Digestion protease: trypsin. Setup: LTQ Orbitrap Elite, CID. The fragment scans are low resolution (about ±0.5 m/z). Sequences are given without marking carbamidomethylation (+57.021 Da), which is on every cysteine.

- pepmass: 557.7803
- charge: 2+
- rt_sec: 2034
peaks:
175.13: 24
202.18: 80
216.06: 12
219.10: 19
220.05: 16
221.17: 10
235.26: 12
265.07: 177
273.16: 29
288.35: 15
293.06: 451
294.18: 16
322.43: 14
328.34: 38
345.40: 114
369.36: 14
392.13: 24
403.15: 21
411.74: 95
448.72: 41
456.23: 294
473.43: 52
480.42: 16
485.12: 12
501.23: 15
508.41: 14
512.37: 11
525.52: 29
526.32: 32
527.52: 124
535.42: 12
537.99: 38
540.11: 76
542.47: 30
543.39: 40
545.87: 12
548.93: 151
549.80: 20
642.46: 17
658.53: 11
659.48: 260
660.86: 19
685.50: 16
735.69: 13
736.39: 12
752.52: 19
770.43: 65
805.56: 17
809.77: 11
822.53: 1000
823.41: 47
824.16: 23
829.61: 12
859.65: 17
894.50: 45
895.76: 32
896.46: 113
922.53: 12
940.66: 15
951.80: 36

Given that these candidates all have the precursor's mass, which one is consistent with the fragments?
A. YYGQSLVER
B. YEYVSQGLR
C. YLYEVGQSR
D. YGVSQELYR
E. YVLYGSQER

B

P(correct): 99%
Interpreted peaks: 175.13 is y1, 265.07 is a2, 293.06 is b2, 328.34 is y3-NH3, 345.40 is y3, 411.74 is y7++, 456.23 is b3, 473.43 is y4, 542.47 is y5-H2O, 543.39 is y5-NH3, 548.93 is p-H2O++, 659.48 is y6, 770.43 is b6, 822.53 is y7, 823.41 is y7 13C